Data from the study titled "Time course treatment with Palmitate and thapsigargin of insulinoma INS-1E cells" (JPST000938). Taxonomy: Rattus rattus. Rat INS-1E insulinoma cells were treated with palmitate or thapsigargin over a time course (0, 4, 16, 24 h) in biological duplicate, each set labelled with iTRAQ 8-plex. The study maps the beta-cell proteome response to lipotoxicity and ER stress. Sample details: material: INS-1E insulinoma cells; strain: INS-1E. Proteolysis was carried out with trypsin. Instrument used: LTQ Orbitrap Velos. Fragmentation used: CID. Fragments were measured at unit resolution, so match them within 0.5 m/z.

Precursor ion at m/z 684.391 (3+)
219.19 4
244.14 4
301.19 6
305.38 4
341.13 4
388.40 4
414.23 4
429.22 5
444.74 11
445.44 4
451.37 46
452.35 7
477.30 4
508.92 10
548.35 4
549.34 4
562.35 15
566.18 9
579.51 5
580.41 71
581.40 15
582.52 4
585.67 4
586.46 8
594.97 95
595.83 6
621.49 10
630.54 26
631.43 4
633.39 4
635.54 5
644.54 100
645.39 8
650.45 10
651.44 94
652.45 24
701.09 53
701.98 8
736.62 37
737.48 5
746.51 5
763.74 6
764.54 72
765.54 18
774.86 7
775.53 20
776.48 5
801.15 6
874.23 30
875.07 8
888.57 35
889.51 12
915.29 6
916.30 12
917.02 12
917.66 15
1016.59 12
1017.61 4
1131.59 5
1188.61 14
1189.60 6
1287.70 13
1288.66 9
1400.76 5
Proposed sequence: (itraq8)-GDANLLQDGVLAEK(itraq8)
Match confidence: confident, 99%
Molecular formula: C75[13C]14H151N23[15N]2O29
Monoisotopic mass: 2050.1520 Da
Share of listed intensity explained: 78%
Cleavages seen: 11 of 13
Order not fixed by the main ion series: G1-D2, N4-L5
Explained peaks: y1 (451.37), y2 (580.41), y3 (651.44), y4 (764.54), b2 (477.30), b3 (548.35), b5 (775.53), b6 (888.57), b6++ (444.74), b7 (1016.59), b7++ (508.92), b8 (1131.59), b8++ (566.18), b9 (1188.61), b9++ (594.97), b10 (1287.70), b10++ (644.54), b11 (1400.76), b11++ (701.09), b12++ (736.62), b13++ (801.15), y2-H2O (562.35), y3-H2O (633.39), y4-H2O (746.51), b10-H2O++ (635.54), y1 13C (452.35), y2 13C (581.40), y3 13C (652.45), y4 13C (765.54), b5 13C (776.48), b6 13C (889.51), b9 13C (1189.60), b10 13C (1288.66)